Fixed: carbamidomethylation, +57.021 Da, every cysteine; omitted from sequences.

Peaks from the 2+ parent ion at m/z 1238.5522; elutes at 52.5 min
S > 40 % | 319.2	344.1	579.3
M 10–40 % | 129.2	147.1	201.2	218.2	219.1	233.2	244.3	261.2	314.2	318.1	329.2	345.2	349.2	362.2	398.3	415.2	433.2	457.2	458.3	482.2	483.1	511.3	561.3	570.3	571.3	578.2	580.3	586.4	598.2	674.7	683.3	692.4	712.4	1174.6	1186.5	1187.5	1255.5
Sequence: MSLQ[Deamidated]TDEDEHSIEMHLPYTAK
How sure: low
Alternatives: MSLQTDEDEHSIEMHLPYTAK picked at isotope +1 - very low
Either deamidation, or the instrument picked a heavier isotope.
Neutral mass: 2475.090 Da
Peak annotations (first sequence): {"y1+": 147.1, "y2-NH3+ or b2-H2O+": 201.2, "y2+": 218.2, "b3-H2O+": 314.2, "y3+": 319.2, "a4+": 433.2, "y4+": 482.2, "y5-H2O+": 561.3, "y5+": 579.3, "y5+ iso1": 580.3, "y6+": 692.4, "b10+": 1187.5}

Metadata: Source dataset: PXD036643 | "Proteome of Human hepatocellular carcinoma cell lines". Taxonomy: Homo sapiens. Sample conditions: run type: fraction series; strain: HCCLM3; material: cultured cells; health: hepatocellular carcinoma; medium: DMEM with 10% fetal bovine serum; extract: whole-cell lysate tryptic peptides, high-pH reversed-phase fractionated; fraction: 3. Protease used: trypsin. Fragment spectra were generated by HCD and measured on Q Exactive HF. The fragment scans are low resolution (about ±0.5 m/z).